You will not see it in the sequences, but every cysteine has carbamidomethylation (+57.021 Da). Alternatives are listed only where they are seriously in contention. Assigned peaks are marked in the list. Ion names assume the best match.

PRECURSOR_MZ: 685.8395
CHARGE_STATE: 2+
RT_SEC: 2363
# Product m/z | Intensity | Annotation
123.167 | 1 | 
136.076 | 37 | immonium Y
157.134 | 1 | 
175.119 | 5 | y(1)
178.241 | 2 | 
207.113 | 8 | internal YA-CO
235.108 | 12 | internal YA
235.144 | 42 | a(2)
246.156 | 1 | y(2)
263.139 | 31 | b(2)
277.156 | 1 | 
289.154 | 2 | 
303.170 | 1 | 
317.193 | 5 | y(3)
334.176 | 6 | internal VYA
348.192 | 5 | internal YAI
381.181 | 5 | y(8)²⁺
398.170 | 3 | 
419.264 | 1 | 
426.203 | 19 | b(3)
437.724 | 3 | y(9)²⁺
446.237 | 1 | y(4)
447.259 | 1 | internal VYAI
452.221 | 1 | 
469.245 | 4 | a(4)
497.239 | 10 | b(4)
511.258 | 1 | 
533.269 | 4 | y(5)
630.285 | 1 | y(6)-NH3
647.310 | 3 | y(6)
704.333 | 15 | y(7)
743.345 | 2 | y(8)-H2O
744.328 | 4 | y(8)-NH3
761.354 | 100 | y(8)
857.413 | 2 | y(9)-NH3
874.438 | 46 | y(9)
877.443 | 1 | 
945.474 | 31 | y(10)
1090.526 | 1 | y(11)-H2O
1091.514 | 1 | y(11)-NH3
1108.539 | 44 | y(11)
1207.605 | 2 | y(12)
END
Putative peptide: YVYAIGGNSEAAR (99%)
Modified residues: none; Elemental formula: C60H91N17O20; Calculated mass: 1369.6626 Da; Precursor error: +1.3 ppm; Observed mass: 1369.664 Da; Stretches of unproven order: none

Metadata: Organism of origin: Moorella thermoacetica ATCC 39073. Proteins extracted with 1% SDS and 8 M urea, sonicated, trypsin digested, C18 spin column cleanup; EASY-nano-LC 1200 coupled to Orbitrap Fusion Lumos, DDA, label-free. Conditions of this sample: strain: ATCC 39073. The digest was prepared with trypsin. Fragmentation was carried out by HCD, with Orbitrap Fusion Lumos as the instrument.